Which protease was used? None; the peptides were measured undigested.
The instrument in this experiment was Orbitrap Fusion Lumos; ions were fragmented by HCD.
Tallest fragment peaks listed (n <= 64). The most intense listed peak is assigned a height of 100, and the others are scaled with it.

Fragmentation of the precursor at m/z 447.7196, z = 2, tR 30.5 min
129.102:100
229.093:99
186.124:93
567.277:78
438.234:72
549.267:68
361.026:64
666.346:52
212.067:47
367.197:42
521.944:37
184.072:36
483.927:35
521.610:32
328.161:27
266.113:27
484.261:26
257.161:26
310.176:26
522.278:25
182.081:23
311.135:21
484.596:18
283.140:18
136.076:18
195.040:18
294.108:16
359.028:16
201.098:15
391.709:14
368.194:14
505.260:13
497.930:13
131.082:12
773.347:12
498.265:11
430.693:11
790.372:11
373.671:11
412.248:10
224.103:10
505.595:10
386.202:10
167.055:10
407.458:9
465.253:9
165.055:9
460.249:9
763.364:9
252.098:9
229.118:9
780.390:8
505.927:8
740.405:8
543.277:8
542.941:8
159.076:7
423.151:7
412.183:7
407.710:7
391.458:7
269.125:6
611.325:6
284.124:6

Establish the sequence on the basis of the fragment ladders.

The precursor, m/z 447.7196 with charge state 2+, has neutral mass 893.425 Da.

y series, read from the C-terminus, starting from water plus a proton (19.018):
y1 182.081: +163.063 = Y
y2 310.176: +128.095 = K
y3 367.197: +57.021 = G
y4 438.234: +71.037 = A
y5 567.277: +129.043 = E
y6 666.346: +99.069 = V
y7 780.390: +114.044 = N
Taking the last y ion from MH+ leaves 114.04 = N

From a start of one proton (1.007), the b ions read from the N-terminal end:
b2 229.093: +228.086 = a gap that may be M + P, or N + N (this step gives no order)
b3 328.161: +99.068 = V

The matched peptide reads NNVEAGKY and has a calculated mass of 893.424 Da.

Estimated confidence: 0.99
Peak identities: b2 = 229.093, internal GK = 186.124, y5 = 567.277, y4 = 438.234, y5-H2O = 549.267, y6 = 666.346, b2-NH3 = 212.067, y3 = 367.197, b3 = 328.161, internal AGK = 257.161, y2 = 310.176, y1 = 182.081, b3-NH3 = 311.135, imm. Y = 136.076, a2 = 201.098, internal EAGK = 386.202, y7-NH3 = 763.364, internal VE = 229.118, y7 = 780.390